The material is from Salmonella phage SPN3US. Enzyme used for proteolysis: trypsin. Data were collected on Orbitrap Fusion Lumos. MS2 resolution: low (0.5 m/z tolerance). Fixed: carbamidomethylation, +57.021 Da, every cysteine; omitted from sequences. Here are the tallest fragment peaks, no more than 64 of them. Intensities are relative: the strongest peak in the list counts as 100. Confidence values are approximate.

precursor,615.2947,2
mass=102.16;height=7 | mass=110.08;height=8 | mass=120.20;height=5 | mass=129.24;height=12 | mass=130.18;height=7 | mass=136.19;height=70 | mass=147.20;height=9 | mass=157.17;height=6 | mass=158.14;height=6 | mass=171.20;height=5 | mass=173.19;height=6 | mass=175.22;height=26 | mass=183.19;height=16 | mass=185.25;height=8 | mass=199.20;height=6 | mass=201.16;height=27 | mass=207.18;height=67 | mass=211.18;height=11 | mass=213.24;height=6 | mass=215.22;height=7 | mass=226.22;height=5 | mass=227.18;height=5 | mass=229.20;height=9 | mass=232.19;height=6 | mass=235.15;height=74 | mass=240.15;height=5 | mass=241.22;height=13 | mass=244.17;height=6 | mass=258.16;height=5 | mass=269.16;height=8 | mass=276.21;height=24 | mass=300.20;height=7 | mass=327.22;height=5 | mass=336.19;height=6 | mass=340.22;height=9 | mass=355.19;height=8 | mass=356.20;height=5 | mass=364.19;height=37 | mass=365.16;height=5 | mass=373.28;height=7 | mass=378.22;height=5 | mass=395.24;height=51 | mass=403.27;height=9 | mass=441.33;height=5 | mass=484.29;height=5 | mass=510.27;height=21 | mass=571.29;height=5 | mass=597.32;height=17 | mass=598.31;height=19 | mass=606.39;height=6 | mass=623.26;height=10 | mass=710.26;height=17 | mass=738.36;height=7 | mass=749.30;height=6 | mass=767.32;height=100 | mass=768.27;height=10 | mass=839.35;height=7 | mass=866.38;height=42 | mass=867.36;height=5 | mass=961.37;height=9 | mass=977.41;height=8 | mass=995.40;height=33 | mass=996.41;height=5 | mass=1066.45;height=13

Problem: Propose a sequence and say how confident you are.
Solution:
1) YAEVGSIDYGR | 0.99

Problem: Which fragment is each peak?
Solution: [(158.14, "y1-NH3"), (175.22, "y1"), (207.18, "a2"), (232.19, "y2"), (235.15, "b2"), (336.19, "a3"), (364.19, "b3"), (365.16, "b3 isotope"), (378.22, "y3-NH3"), (395.24, "y3"), (510.27, "y4"), (623.26, "y5"), (710.26, "y6"), (749.30, "y7-H2O"), (767.32, "y7"), (768.27, "y7 isotope"), (866.38, "y8"), (867.36, "y8 isotope"), (977.41, "y9-H2O"), (995.40, "y9"), (996.41, "y9 isotope"), (1066.45, "y10")]

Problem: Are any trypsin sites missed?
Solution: None present.

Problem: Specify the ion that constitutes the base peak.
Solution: The annotation at m/z 767.32 is y7, which stands for the last 7 residues (GSIDYGR), charge 1+.

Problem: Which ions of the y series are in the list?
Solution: y1, y2, y3, y4, y5, y6, y7, y8, y9 and y10.

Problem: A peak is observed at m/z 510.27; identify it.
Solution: m/z 510.27, ion y4, the last 4 residues (DYGR), charge 1+.